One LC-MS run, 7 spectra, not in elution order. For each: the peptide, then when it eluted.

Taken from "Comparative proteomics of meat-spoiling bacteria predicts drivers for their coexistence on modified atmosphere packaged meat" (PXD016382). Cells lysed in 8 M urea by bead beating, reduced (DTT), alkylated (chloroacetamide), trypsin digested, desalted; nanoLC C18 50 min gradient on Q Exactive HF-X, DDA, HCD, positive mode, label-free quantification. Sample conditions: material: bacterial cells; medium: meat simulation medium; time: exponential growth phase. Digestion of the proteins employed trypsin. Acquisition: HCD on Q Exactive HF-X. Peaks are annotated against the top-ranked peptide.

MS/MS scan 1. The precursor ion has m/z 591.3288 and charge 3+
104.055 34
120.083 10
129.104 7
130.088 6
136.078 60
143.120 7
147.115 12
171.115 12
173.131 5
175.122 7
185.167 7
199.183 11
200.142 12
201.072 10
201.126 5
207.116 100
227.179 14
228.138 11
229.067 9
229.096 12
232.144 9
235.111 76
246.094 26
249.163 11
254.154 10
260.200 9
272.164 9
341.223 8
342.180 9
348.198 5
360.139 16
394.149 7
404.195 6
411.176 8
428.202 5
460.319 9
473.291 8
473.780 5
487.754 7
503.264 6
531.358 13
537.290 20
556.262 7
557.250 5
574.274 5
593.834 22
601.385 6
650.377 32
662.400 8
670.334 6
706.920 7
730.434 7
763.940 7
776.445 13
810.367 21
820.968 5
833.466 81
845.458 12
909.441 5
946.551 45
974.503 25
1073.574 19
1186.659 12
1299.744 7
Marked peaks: y1 +R (175.12) | y4 +NLA (473.29) | y5 +K (601.39) | y6 +E (730.43) | y7 +D (845.46) | y8 +E (974.50) | y8++ (487.75) | y9 +V (1073.57) | y9++ (537.29) | y10 +L (1186.66) | y10++ (593.83) | y11 +L (1299.74) | y11++ (650.38) | y12++ +I (706.92) | y13++ +N (763.94) | y14++ +N (820.97) | b2 +MN (246.09) | b3 +N (360.14) | b2-NH3 (229.07) | internal-NIL (341.22) | internal-NNI (342.18) | imm(M) (104.06)
Possible sequences:
1. MNNILLVEDEKNLAR: 99%
Probably mixed in: AYIGNMATVIK (2+, m/z 590.83): y1 (147.12) | b2 (235.11) | y2 (260.20) | b3 (348.20) | y4 (460.32) | y5 (531.36) | y6 (662.40) | y7 (776.45) | y8 (833.47) | y9 (946.55)
Retention time: 47.0 min

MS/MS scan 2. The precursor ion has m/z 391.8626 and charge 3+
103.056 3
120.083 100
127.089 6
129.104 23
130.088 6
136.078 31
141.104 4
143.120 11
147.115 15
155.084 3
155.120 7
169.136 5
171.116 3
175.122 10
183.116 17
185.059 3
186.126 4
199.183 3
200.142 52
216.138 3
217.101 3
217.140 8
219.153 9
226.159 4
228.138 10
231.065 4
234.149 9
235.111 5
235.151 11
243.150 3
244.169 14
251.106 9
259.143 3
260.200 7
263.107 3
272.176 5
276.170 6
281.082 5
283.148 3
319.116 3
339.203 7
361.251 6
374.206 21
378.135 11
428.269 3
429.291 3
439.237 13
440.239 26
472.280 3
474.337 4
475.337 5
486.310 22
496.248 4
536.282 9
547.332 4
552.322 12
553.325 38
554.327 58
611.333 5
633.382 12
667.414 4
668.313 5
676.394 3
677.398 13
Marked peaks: y1 +K (147.12) | y2 +P (244.17) | y4 +GK (429.29) | y5 +G (486.31) | y6 +F (633.38) | b2 +FD (263.11) | b3 +D (378.14) | y1-H2O (129.10) | y1-NH3 (130.09) | y2-H2O (226.16) | a2 (235.11) | internal-GGK (243.15) | imm(F) (120.08) | imm(Y) (136.08)
Possible sequences:
1. FDDYFGGKPK: 99%
Retention time: 36.5 min

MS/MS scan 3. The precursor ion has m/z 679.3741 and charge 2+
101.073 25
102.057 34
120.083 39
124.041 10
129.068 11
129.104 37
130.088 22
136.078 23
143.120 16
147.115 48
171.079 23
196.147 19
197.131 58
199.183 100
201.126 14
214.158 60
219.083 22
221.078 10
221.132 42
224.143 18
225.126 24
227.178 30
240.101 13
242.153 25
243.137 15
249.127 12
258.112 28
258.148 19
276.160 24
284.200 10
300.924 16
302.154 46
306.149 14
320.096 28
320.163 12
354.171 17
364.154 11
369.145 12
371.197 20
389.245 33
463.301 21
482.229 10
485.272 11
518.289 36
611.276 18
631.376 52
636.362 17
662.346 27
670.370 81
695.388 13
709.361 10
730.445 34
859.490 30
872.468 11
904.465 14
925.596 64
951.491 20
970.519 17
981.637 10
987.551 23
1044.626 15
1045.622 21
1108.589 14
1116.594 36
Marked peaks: y1 +K (147.12) | y2 +E (276.16) | y3 +L (389.25) | y4 +E (518.29) | y5 +L (631.38) | y6 +V (730.45) | y7 +E (859.49) | y8 +Q (987.55) | y9 +E (1116.59) | b2 +QL (242.15) | b3 +E (371.20) | y1-H2O (129.10) | y1-NH3 (130.09) | y2-H2O (258.15) | y8-NH3 (970.52) | y8-H2O++ (485.27) | b2-H2O (224.14) | b2-NH3 (225.13) | b3-NH3 (354.17) | b4-NH3 (482.23) | b5-NH3 (611.28) | b6-H2O (709.36) | b8-H2O (951.49) | a1 (101.07) | a2 (214.16) | prec-H2O++ (670.37) | internal-EQ-H2O (240.10) | internal-LE (243.14) | internal-EQ (258.11) | imm(E) (102.06)
Possible sequences:
1. QLEQEVLELEK: 99%
Retention time: 49.8 min

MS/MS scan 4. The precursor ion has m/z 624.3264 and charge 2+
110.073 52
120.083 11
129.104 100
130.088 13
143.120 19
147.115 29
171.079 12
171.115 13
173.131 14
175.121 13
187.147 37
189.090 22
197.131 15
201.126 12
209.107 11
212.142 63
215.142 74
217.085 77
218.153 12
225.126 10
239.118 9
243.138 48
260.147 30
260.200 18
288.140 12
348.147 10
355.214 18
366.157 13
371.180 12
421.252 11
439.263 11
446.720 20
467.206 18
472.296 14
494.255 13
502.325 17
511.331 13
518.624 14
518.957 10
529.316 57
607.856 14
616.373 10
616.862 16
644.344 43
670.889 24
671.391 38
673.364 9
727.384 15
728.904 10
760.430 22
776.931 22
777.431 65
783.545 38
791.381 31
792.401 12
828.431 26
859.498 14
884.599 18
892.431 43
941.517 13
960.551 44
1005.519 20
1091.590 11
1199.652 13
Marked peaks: y1 +R (175.12) | y4 +PSL (472.30) | y5 +G (529.32) | y6 +D (644.34) | y7 +M[Oxidation] (791.38) | y8 +T (892.43) | y8++ (446.72) | y9 +L (1005.52) | b2 +EL (243.14) | y7-CH4SO (727.38) | y8-CH4SO (828.43) | y9-CH4SO (941.52) | y9-H2O++ (494.26) | b2-H2O (225.13) | b4-H2O (439.26) | a2 (215.14)
Possible sequences:
1. ELLTM[Oxidation]DGPSLR: 99%
Retention time: 43.1 min

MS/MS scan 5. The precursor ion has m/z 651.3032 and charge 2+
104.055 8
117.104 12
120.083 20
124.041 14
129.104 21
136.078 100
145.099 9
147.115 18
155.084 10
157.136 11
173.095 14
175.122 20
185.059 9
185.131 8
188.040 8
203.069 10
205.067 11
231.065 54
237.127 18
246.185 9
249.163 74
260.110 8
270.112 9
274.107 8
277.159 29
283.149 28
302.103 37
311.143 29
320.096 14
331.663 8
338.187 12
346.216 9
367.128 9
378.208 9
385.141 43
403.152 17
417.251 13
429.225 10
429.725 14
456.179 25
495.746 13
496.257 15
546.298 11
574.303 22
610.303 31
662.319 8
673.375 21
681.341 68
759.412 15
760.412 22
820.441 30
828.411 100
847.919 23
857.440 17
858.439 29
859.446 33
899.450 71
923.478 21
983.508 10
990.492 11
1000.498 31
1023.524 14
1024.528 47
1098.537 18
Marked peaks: y1 +R (175.12) | y2 +Y (338.19) | y4 +SA (496.26) | y5 +N (610.30) | y6 +A (681.34) | y7 +F (828.41) | y8 +A (899.45) | y9 +T (1000.50) | b2 +DD (231.07) | b3 +A (302.10) | b4 +T (403.15) | b4-H2O (385.14) | b5-H2O (456.18) | a2 (203.07) | a3 (274.11) | internal-AT-CO (145.10) | internal-AT-H2O (155.08) | internal-AT (173.10) | imm(F) (120.08) | imm(Y) (136.08)
Possible sequences:
1. DDATAFANSAYR: 99%
Probably mixed in: YLTYNVEAAQK (2+, m/z 650.34): y1 (147.12) | b2 (277.16) | y3 (346.22) | b3 (378.21) | y4 (417.25) | y5 (546.30) | y7 (759.41) | y9 (1023.52)
Retention time: 39.3 min

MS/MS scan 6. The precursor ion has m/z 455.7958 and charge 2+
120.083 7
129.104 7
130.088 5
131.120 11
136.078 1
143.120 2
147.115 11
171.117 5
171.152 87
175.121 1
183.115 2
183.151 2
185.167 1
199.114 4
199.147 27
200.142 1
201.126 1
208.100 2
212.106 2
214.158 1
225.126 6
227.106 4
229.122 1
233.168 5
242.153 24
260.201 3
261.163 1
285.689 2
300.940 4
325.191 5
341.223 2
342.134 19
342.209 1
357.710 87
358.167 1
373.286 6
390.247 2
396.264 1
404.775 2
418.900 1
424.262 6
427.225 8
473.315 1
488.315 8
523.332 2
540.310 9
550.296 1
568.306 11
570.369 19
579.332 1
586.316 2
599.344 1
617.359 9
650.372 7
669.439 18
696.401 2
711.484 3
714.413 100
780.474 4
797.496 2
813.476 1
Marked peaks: y1 +K (147.12) | y4 +NLV (473.32) | y5 +P (570.37) | y5++ (285.69) | y6 +V (669.44) | y7 +Q (797.50) | b2 +LQ (242.15) | b3 +V (341.22) | y1-H2O (129.10) | y1-NH3 (130.09) | y7-NH3 (780.47) | b2-NH3 (225.13) | a2 (214.16)
Possible sequences:
1. LQVPNLVK: 99%
Probably mixed in: VVPEDLLK (2+, m/z 456.78): b2 (199.15) | y2 (260.20) | y3 (373.29) | y4 (488.32) | y5 (617.36) | y6 (714.41)
Retention time: 46.3 min

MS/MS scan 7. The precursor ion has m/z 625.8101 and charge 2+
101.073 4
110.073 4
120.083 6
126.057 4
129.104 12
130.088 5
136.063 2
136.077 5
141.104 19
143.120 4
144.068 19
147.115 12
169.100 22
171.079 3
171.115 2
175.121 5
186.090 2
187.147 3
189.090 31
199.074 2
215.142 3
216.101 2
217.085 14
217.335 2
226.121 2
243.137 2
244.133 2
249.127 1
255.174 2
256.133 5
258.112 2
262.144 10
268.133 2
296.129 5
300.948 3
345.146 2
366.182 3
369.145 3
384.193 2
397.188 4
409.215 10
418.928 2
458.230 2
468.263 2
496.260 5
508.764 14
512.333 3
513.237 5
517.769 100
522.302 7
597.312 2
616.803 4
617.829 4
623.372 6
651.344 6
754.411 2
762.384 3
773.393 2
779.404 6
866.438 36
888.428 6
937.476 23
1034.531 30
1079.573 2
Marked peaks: y1 +K (147.12) | y2 +D (262.14) | y3 +F (409.22) | y4 +L (522.30) | y5 +E (651.34) | y6 +Q (779.40) | y7 +S (866.44) | y8 +A (937.48) | y9 +P (1034.53) | y9++ (517.77) | b2 +DT (217.09) | y1-H2O (129.10) | y1-NH3 (130.09) | y2-H2O (244.13) | y6-NH3 (762.38) | y9-H2O++ (508.76) | b2-H2O (199.07) | b3-H2O (296.13) | a2 (189.09) | prec-H2O++ (616.80) | internal-PA-CO (141.10) | internal-PA (169.10) | internal-EL-CO (215.14) | internal-SQ (216.10) | internal-EL (243.14) | internal-PAS (256.13) | internal-QE (258.11) | internal-SQE (345.15) | internal-PASQ (384.19) | internal-SQEL (458.23) | internal-PASQE (513.24) | imm(Q) (101.07) | imm(F) (120.08)
Possible sequences:
1. DTPASQELFDK: 99%
Retention time: 40.8 min